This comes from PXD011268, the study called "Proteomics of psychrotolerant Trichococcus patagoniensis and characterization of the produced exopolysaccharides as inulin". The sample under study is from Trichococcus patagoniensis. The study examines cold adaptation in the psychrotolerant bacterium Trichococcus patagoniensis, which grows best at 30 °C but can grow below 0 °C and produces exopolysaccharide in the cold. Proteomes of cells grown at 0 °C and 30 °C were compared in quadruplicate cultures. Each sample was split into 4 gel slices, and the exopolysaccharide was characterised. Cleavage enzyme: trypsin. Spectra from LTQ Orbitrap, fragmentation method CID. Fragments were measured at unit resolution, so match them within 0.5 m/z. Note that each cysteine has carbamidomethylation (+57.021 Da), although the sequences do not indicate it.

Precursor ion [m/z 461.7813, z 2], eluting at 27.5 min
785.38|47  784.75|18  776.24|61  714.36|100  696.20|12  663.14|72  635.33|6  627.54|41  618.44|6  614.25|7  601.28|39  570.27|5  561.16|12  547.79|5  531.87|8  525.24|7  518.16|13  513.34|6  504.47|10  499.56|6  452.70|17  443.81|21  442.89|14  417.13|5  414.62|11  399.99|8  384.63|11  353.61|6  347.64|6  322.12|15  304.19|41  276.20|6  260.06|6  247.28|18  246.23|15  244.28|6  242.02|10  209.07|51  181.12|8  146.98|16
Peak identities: [(146.98, "y1"), (260.06, "y2"), (504.47, "y4"), (601.28, "y5"), (714.36, "y6"), (785.38, "y7"), (209.07, "b2"), (322.12, "b3"), (663.14, "b6"), (776.24, "b7"), (242.02, "y2-H2O"), (304.19, "b3-H2O"), (181.12, "a2"), (635.33, "a6"), (452.70, "prec-H2O²⁺")]
Possible identities:
1) HALPLMLK | almost certain
Modifications: none
Chemical formula: C43H75N11O9S
Calculated monoisotopic mass: 921.5470 Da
Cleavages seen: 6 of 7
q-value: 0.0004
Measured neutral mass: 921.548 Da
Order not shown by the fragments: L5-M6